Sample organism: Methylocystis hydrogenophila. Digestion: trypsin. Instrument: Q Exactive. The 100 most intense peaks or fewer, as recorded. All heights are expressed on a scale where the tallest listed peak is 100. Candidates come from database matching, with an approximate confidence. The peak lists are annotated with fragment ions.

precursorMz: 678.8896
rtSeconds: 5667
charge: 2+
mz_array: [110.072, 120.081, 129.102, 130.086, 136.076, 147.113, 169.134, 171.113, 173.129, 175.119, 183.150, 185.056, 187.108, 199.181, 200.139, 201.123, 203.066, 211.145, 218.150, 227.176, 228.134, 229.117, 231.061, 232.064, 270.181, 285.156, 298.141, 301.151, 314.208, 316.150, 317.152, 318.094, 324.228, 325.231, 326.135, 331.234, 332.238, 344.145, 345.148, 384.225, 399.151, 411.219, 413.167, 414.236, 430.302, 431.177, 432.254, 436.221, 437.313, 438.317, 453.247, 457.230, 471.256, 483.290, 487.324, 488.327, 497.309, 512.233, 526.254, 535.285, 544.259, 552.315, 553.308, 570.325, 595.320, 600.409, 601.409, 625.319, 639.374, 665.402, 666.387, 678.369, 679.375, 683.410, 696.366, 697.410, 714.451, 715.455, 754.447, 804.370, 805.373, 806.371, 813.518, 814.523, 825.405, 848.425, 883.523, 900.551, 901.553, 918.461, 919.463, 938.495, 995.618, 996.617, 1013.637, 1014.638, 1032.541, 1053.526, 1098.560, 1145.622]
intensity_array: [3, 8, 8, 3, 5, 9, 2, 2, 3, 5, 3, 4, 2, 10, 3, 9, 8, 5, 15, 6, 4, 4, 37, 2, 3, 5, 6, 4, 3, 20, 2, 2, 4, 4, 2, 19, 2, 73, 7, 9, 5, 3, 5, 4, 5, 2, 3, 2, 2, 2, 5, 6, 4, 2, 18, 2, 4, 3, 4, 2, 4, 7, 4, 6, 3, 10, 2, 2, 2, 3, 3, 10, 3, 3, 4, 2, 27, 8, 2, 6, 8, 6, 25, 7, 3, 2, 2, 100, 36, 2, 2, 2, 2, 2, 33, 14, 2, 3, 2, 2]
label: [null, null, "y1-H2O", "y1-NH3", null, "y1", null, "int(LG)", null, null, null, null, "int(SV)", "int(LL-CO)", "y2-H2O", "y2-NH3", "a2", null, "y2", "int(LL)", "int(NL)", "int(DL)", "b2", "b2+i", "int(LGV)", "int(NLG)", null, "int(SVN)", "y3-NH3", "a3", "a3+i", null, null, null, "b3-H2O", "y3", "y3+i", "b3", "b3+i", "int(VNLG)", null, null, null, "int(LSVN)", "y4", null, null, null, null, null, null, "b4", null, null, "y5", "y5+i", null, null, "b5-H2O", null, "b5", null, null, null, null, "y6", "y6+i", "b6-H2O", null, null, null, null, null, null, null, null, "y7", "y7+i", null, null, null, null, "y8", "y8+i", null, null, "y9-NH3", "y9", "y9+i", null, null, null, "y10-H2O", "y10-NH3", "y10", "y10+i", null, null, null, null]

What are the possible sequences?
{"DDLLSVNLGVIAK": "99%"}

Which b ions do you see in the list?
b2, b3, b4 and b5.

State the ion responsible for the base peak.
Assignment for m/z 900.551: y9, i.e. the last 9 residues (SVNLGVIAK), charge 1+.

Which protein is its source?
Malate dehydrogenase (mdh, A0ABX6EFK9, Methylocystis rosea), residues 90 to 102.